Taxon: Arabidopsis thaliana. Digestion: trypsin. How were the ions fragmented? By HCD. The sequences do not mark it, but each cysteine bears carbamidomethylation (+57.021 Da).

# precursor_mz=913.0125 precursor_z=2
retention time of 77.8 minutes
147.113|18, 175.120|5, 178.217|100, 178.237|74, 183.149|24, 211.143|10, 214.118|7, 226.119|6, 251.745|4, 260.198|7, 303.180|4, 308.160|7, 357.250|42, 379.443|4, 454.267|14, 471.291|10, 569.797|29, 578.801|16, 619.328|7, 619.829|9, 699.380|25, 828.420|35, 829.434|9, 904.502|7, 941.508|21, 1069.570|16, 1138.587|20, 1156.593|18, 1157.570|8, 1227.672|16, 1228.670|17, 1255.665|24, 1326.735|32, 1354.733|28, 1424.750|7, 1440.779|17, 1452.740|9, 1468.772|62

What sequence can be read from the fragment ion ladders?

With a charge of 2+, the precursor at m/z 913.0125 amounts to 1824.010 Da as a neutral molecule.

y ions read from the C-terminal end; the starting point is water plus a proton (19.018):
y1 147.113: +128.095 = K
y2 260.198: +113.085 = L/I
y3 357.250: +97.052 = P
y4 471.291: +114.041 = N
Final y -> MH+: 1353.73 = an unresolved gap

b ladder as read from the N-terminus, with a proton (1.007) as the base:
b? 699.380: +698.373 = an unresolved gap
b? 828.420: +129.040 = E
b? 941.508: +113.088 = L/I
b? 1069.570: +128.062 = Q
b? 1156.593: +87.023 = S
b? 1255.665: +99.072 = V
b? 1354.733: +99.068 = V
b? 1468.772: +114.039 = N
MH+ less water exceeds the last b ion by 338.24, corresponding to an unresolved gap

Partial sequence: [698.373]ELQSVVNPLK. L is written for L/I.

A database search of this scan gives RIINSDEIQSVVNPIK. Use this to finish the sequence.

RIINSD accounts for the 698.373 gap (calc. 698.371).
Its calculated mass is 1824.011 Da, and the precursor gives 1824.010.

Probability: 0.99
Annotation: 147.113 y1; 183.149 PI-CO internal; 211.143 PI internal; 214.118 VN internal; 260.198 y2; 357.250 y3; 454.267 y4-NH3; 471.291 y4; 569.797 b10-H2O++; 578.801 b10++; 619.328 b11-H2O++; 619.829 b11-NH3++; 699.380 b6; 828.420 b7; 904.502 precursor-NH3++; 941.508 b8; 1069.570 b9; 1138.587 b10-H2O; 1156.593 b10; 1227.672 a11; 1228.670 a11 M+1; 1255.665 b11; 1326.735 a12; 1354.733 b12; 1424.750 y13-H2O; 1440.779 a13; 1468.772 b13